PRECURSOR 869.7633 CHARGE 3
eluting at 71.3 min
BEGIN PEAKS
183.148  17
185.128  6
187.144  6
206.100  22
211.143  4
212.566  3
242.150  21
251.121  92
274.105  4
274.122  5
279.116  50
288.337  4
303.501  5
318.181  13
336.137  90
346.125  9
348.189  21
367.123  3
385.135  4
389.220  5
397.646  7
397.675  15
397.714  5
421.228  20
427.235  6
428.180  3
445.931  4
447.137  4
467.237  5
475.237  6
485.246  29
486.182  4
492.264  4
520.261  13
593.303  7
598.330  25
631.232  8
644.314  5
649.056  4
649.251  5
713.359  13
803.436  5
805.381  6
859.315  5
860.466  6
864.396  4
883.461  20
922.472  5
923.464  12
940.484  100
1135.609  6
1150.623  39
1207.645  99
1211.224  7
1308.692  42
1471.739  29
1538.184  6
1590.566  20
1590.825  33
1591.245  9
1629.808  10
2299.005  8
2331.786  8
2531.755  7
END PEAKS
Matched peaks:
m/z 183.148: int PI-28
m/z 185.128: int IA
m/z 211.143: int PI
m/z 242.150: int GIA
m/z 251.121: a2
m/z 274.105: int DGT
m/z 279.116: b2
m/z 318.181: int FGI
m/z 336.137: b3
m/z 346.125: int TED
m/z 348.189: y3
m/z 389.220: int FGIA
m/z 467.237: y4-18
m/z 485.246: y4
m/z 492.264: a5
m/z 520.261: b5
m/z 598.330: y5
m/z 713.359: y6
m/z 883.461: y8
m/z 922.472: y9-18
m/z 923.464: y9-17
m/z 940.484: y9
m/z 1150.623: y11
m/z 1207.645: y12
m/z 1308.692: y13
m/z 1471.739: y14
m/z 1629.808: y16
Interpretation: MFGIAITEDGTYTGPIGGLDLHSNK [very strong, 99%]
Mods: none
Formula: C115H179N29O38S
Mass error: -0.2 ppm
Intensity explained: 73%
Backbone bonds with an ion: 14 of 24
Neutral mass: 2606.268 Da

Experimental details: The sample derives from Schistosoma mansoni. Recorded for this sample: material: esophageal fragment; time: adult, 45 days after mouse infection. The digestion used trypsin.